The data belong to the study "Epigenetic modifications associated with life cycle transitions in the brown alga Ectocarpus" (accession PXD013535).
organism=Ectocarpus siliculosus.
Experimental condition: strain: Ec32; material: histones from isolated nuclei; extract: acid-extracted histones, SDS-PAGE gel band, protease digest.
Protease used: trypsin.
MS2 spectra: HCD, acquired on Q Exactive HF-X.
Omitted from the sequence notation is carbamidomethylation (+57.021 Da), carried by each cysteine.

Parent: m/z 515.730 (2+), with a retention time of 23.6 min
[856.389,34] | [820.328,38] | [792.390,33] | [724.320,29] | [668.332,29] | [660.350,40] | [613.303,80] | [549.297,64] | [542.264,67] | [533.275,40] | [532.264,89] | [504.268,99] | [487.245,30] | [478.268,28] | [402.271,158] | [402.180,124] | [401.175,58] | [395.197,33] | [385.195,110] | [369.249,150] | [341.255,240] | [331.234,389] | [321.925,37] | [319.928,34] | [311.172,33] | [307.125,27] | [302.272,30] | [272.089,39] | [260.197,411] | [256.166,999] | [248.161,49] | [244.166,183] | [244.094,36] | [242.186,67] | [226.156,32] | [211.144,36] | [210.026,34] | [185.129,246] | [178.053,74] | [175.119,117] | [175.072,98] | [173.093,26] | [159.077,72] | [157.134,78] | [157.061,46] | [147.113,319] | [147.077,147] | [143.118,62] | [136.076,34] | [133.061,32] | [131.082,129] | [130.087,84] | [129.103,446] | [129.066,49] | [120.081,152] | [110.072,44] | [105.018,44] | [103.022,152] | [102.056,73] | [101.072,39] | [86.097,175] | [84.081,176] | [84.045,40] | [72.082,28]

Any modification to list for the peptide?
Yes, this peptide has oxidation on M7.

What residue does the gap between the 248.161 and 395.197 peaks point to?
gap=147.036; residue=methionine (M) with oxidation; residue mass=147.035

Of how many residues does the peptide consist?
9 residues in total.

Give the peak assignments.
m/z 147.113: y_1
m/z 248.161: y_2
m/z 395.197: y_3
m/z 542.264: y_4
m/z 613.303: y_5
m/z 856.389: y_7
m/z 175.072: b_2
m/z 129.103: y_1-18
m/z 130.087: y_1-17
m/z 478.268: y_4-64
m/z 792.390: y_7-64
m/z 157.061: b_2-18
m/z 272.089: b_3-18
m/z 147.077: a_2
m/z 84.045: immonium Q-17
m/z 84.081: immonium K-17
m/z 101.072: immonium Q
m/z 120.081: immonium F

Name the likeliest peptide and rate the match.
#1 SSDQAFM[Oxidation]TK [99%]

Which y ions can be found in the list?
y1, y2, y3, y4, y5 and y7.